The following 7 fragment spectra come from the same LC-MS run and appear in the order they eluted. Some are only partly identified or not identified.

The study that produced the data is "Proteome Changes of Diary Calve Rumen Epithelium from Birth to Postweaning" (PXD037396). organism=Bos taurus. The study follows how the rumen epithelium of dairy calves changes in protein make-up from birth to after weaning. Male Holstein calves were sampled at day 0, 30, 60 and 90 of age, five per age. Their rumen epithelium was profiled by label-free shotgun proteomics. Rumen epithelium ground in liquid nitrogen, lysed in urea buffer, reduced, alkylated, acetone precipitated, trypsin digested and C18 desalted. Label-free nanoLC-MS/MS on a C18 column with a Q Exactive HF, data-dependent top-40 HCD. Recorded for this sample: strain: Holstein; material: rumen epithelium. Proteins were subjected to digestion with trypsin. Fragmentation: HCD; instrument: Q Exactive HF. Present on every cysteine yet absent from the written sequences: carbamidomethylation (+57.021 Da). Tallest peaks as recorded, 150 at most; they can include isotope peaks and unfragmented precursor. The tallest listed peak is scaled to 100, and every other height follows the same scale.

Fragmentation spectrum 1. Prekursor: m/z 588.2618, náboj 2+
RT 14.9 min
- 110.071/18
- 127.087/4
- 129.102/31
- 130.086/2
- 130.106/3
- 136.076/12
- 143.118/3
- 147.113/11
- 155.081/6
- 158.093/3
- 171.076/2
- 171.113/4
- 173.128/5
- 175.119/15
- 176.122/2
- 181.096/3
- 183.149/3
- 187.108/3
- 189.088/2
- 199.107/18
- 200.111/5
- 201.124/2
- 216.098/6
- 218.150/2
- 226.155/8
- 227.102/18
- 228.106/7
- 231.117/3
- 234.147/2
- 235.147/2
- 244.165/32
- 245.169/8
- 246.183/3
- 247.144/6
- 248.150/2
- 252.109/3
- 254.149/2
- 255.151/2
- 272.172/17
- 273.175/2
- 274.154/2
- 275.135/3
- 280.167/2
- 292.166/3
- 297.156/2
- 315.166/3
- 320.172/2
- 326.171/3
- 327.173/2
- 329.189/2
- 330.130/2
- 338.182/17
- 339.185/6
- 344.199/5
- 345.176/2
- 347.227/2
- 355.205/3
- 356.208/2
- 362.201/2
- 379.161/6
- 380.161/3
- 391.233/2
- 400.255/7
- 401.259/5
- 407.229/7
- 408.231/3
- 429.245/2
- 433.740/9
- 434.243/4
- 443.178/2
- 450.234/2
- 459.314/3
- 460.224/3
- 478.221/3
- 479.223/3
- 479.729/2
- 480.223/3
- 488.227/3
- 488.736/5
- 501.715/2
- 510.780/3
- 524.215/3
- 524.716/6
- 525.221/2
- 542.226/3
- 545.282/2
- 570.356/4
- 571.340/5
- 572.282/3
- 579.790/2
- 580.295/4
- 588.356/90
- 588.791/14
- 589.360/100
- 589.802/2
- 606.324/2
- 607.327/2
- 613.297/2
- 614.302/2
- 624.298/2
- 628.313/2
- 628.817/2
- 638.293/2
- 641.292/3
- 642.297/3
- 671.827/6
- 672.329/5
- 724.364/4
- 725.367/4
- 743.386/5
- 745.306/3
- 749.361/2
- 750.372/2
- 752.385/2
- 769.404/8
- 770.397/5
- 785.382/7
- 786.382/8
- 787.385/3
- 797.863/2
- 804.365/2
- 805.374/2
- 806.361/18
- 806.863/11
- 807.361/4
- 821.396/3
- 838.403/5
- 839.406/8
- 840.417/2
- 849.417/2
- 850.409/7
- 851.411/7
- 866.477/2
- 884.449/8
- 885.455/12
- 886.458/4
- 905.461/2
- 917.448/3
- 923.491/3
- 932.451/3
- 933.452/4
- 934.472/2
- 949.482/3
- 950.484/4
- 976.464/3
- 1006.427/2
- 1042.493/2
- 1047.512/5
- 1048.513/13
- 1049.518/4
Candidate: not identified
Seems to contain ions of: KYVSQYYPK [z=2] - 147.113 (y1) | 244.165 (y2) | 292.166 (b2) | 391.233 (b3) | 407.229 (y3) | 606.324 (b5) | 785.382 (y6) | 884.449 (y7) | 932.451 (b7) | 1047.512 (y8)

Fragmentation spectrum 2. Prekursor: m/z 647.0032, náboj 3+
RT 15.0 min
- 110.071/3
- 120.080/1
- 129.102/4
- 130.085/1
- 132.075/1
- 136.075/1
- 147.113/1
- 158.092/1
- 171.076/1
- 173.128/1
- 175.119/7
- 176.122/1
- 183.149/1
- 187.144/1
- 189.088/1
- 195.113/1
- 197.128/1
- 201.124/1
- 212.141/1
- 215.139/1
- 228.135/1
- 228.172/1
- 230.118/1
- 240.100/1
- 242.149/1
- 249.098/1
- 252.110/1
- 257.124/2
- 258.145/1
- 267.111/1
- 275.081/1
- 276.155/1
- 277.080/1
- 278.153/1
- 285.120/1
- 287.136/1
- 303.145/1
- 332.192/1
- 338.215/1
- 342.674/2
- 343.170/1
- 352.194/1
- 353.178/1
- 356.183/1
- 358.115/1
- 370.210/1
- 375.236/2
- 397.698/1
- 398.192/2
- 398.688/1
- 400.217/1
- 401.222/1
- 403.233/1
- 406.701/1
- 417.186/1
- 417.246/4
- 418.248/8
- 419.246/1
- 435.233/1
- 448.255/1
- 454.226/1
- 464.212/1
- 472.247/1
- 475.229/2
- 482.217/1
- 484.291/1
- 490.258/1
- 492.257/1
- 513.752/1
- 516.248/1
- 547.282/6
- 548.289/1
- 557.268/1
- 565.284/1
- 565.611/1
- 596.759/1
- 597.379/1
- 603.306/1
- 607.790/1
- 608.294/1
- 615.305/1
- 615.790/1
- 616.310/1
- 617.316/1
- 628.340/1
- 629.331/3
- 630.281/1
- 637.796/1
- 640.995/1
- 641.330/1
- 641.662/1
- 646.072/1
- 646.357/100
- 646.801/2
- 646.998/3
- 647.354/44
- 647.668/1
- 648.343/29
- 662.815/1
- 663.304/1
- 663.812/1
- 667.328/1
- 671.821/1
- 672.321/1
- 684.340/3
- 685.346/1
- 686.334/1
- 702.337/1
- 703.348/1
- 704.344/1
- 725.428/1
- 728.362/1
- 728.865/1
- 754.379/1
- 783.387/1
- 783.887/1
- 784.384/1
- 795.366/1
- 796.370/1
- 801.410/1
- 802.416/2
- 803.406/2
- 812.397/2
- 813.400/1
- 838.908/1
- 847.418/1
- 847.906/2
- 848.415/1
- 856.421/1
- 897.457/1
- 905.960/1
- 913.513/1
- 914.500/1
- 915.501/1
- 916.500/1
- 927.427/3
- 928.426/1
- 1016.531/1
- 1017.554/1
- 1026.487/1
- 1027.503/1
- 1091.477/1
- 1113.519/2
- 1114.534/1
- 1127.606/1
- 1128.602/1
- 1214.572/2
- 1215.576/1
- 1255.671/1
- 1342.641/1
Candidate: unidentified

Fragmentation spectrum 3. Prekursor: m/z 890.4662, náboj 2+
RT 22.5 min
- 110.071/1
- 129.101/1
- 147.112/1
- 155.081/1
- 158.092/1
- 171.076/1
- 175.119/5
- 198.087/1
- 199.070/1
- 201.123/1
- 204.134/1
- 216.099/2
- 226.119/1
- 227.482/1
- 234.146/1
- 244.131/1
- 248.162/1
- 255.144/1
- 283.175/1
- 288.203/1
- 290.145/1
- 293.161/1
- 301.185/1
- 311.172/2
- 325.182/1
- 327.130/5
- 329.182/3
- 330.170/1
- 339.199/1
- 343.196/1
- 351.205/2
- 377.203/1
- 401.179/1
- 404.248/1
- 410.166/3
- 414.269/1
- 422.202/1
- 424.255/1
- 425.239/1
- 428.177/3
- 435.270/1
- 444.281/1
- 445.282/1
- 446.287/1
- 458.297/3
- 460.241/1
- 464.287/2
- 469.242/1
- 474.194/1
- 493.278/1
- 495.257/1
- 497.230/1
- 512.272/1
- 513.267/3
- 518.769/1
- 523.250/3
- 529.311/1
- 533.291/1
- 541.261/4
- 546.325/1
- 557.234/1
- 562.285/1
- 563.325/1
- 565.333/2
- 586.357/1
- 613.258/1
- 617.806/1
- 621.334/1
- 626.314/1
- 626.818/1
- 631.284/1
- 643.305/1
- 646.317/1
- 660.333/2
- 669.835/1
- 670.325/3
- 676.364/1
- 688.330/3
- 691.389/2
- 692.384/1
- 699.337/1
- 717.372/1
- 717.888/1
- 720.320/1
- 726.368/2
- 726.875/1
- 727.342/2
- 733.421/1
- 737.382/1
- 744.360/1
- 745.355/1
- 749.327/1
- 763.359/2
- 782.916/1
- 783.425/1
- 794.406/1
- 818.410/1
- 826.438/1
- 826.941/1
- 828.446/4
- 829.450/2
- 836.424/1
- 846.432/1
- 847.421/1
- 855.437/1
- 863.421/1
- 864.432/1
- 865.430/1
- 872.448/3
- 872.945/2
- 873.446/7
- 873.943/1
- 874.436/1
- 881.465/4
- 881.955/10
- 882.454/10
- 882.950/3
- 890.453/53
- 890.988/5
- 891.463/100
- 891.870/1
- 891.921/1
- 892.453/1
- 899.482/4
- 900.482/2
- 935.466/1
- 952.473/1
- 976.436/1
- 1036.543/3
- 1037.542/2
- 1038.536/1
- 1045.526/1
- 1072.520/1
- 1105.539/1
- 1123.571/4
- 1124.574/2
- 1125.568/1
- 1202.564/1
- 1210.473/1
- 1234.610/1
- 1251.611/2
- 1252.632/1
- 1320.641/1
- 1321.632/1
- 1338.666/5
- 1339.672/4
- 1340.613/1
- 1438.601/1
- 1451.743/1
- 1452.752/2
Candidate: QSLLSQSHAHQQFLR
How sure: 99%
Molecular formula: C77H122N26O23
Calculated mass: 1778.9176 Da
Protein: Spectrin beta chain (SPTBN1, A0A3Q1MXU7)
Stretches of unproven order: none
Identified fragments: 110.071 (imm H) | 158.092 (y1-NH3) | 175.119 (y1) | 198.087 (b2-H2O) | 199.070 (b2-NH3) | 201.123 (int(SL)) | 216.099 (b2) | 288.203 (y2) | 301.185 (a3) | 311.172 (b3-H2O) | 329.182 (b3) | 424.255 (b4-H2O) | 425.239 (b4-NH3) | 435.270 (y3) | 512.272 (b5-NH3) | 518.769 (y8^2+) | 562.285 (y9^2+) | 563.325 (y4) | 617.806 (y10-NH3^2+) | 626.314 (y10^2+) | 626.818 (y10^2+ M+1) | 669.835 (y11^2+) | 691.389 (y5) | 717.372 (y12-H2O^2+) | 726.368 (y12^2+) | 726.875 (y12^2+ M+1) | 782.916 (y13^2+) | 794.406 (b14-H2O^2+) | 826.438 (y14^2+) | 826.941 (y14^2+ M+1) | 828.446 (y6) | 829.450 (y6 M+1) | 863.421 (b8-H2O) | 864.432 (b8-NH3) | 865.430 (b8-NH3 M+1) | 881.465 (precursor-H2O^2+) | 881.955 (precursor-NH3^2+) | 882.454 (precursor-NH3^2+ M+1) | 882.950 (precursor-NH3^2+ M+2) | 899.482 (y7) | 900.482 (y7 M+1) | 935.466 (b9-NH3) | 952.473 (b9) | 1036.543 (y8) | 1037.542 (y8 M+1) | 1072.520 (b10-NH3) | 1123.571 (y9) | 1124.574 (y9 M+1) | 1125.568 (y9 M+2) | 1234.610 (y10-NH3) | 1251.611 (y10) | 1320.641 (y11-H2O) | 1321.632 (y11-NH3) | 1338.666 (y11) | 1339.672 (y11 M+1) | 1451.743 (y12) | 1452.752 (y12 M+1)

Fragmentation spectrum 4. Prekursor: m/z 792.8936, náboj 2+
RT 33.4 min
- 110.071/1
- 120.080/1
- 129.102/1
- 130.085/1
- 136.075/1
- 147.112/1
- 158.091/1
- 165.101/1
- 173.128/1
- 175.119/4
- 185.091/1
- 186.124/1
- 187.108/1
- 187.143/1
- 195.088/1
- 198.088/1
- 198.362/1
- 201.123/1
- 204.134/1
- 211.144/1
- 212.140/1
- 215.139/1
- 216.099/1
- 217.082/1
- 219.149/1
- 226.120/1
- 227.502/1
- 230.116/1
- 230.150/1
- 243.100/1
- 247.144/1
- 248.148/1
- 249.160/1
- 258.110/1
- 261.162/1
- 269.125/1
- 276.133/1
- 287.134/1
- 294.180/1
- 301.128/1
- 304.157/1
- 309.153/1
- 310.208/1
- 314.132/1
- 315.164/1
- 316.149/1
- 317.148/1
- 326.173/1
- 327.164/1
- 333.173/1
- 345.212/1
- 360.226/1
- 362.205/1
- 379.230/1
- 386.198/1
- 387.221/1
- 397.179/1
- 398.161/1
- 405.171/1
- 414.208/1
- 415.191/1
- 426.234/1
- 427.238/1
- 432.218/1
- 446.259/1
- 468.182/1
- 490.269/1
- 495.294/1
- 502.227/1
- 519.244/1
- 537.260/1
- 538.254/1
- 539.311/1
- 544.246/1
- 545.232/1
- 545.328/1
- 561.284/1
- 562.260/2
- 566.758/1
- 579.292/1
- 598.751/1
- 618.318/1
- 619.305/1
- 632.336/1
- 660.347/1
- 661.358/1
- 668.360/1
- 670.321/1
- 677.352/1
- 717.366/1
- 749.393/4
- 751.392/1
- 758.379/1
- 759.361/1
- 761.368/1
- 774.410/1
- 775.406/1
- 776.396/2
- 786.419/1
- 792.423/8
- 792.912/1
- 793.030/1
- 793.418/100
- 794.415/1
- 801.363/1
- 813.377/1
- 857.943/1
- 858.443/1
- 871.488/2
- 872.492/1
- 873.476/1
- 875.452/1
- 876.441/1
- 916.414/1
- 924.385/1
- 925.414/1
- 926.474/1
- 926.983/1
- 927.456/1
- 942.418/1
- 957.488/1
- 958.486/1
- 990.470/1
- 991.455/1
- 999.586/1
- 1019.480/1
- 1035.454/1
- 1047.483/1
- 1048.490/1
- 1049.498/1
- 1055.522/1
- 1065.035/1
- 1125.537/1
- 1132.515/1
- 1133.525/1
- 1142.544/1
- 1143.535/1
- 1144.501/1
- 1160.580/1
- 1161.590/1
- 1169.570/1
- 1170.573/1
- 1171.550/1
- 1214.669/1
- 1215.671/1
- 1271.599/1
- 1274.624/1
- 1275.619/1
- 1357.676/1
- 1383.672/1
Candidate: no reliable match
Seems to contain ions of: TVDVPDPVEAGEEVK [z=2] - 147.112 (y1) | 201.123 (b2) | 316.149 (b3) | 561.284 (y5) | 761.368 (y7) | 957.488 (y9) | 1169.570 (y11) | 1383.672 (y13)

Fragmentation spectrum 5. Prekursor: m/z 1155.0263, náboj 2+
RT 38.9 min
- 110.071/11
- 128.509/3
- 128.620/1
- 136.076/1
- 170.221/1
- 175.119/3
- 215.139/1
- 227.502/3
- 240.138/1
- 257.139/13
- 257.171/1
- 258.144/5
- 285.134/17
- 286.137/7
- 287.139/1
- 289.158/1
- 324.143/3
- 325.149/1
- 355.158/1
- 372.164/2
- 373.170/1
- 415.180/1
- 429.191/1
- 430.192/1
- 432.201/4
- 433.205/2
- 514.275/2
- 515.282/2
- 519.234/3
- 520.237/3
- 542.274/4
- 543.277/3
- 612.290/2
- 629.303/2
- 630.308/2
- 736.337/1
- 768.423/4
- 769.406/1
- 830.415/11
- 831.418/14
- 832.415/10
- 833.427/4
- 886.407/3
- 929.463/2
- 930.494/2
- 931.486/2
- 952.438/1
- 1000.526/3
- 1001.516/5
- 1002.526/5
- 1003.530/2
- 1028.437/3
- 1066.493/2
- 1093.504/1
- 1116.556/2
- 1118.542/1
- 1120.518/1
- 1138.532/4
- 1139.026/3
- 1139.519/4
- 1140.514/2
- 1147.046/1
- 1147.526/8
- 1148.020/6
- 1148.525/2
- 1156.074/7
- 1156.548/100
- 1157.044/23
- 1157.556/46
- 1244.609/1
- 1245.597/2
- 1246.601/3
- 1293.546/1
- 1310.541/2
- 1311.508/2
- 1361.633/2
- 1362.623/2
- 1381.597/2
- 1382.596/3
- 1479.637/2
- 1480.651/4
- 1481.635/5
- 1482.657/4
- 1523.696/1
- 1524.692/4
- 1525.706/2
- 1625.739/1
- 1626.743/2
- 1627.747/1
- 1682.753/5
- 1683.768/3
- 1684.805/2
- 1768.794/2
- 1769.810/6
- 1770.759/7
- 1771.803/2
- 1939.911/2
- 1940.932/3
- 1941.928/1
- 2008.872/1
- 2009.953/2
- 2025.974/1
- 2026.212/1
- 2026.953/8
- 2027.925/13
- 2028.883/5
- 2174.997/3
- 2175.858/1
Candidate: HFSGLSGTYDEDAVPTLSPCR
How sure: 99%
Molecular formula: C99H149N27O35S
Calculated mass: 2308.0430 Da
Protein: Cytochrome b-c1 complex subunit 1, mitochondrial (UQCRC1, P31800)
Stretches of unproven order: H1-F2, G7-D10, E11-D12, A13-V14, P15-L17, P19-C20
Identified fragments: 110.071 (imm H) | 136.076 (imm Y) | 175.119 (y1) | 257.139 (a2) | 258.144 (int(SGL)) | 285.134 (b2) | 286.137 (b2 M+1) | 287.139 (b2 M+2) | 372.164 (b3) | 373.170 (b3 M+1) | 415.180 (y3-NH3) | 429.191 (b4) | 432.201 (y3) | 433.205 (y3 M+1) | 514.275 (a5) | 519.234 (y4) | 542.274 (b5) | 629.303 (b6) | 830.415 (y7) | 1000.526 (y9) | 1244.609 (y11) | 1479.637 (b14)

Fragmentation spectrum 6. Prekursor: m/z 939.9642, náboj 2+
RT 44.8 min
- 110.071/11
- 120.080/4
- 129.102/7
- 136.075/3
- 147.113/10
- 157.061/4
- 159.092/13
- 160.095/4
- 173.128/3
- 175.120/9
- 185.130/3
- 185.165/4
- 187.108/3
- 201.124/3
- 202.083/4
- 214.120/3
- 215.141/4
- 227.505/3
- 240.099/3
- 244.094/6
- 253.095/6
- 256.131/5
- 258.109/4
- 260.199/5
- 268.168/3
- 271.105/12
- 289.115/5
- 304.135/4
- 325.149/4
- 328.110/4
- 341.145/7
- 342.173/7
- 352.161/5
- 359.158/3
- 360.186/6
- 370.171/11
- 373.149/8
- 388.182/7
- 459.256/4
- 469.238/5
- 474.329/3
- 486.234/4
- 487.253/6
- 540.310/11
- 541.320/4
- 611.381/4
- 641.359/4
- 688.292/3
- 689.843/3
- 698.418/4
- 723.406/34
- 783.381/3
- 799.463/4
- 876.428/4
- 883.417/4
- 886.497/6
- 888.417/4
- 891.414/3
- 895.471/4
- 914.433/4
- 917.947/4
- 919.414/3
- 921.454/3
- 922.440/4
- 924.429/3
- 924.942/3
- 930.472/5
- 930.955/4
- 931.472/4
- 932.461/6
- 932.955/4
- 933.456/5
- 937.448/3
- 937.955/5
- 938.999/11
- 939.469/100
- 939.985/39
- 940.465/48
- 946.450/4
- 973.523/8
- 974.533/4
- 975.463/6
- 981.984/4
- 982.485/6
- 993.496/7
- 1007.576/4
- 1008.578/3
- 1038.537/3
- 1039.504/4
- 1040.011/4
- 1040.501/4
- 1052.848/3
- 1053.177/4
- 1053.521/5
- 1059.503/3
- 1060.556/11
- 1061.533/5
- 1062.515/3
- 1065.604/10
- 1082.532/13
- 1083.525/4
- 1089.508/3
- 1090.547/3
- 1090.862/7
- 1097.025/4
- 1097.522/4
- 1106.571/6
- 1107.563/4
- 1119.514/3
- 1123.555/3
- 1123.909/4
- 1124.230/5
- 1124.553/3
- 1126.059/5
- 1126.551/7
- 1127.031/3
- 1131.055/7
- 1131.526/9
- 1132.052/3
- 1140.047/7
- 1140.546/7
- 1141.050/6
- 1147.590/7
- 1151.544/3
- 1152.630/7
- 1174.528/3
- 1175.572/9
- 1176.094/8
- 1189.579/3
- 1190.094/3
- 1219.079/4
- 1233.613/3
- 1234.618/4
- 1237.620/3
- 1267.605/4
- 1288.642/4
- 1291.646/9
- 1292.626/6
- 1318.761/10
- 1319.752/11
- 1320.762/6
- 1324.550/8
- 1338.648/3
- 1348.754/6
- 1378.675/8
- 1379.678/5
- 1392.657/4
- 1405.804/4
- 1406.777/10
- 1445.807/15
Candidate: no confident match

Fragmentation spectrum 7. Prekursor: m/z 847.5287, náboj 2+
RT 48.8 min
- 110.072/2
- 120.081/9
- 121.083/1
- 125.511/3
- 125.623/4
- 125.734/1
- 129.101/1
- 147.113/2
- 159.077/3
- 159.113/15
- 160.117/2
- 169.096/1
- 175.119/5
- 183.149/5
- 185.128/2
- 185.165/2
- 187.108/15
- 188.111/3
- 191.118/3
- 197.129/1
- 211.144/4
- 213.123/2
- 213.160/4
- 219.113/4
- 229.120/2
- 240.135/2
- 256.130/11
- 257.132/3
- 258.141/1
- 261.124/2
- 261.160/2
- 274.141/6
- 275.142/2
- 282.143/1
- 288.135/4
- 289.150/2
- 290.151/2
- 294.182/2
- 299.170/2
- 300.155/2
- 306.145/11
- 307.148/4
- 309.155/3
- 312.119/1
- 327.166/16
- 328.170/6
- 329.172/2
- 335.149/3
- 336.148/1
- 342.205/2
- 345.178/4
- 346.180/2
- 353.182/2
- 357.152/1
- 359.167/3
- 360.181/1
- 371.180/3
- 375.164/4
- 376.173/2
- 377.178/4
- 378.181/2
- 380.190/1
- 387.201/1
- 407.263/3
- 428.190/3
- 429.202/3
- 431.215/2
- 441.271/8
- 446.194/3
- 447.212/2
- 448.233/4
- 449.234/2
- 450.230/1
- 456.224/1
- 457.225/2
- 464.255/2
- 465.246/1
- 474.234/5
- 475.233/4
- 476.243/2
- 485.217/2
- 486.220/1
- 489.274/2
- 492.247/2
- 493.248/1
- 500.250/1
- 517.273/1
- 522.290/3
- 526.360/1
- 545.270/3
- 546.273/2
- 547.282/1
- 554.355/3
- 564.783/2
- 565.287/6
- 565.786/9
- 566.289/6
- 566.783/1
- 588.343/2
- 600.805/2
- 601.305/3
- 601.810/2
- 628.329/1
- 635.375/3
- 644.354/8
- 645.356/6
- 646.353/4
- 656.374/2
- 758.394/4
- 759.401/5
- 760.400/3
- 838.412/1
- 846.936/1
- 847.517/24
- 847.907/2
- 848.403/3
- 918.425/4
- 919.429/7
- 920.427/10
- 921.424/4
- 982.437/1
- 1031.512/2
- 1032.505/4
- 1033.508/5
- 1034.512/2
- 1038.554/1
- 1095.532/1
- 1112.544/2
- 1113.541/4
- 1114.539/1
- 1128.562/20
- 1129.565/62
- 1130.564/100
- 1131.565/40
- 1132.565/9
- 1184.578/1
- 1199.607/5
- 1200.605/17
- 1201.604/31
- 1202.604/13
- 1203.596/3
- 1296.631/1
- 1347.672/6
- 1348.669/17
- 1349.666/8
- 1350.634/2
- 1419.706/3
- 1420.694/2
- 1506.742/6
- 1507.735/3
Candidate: no peptide assigned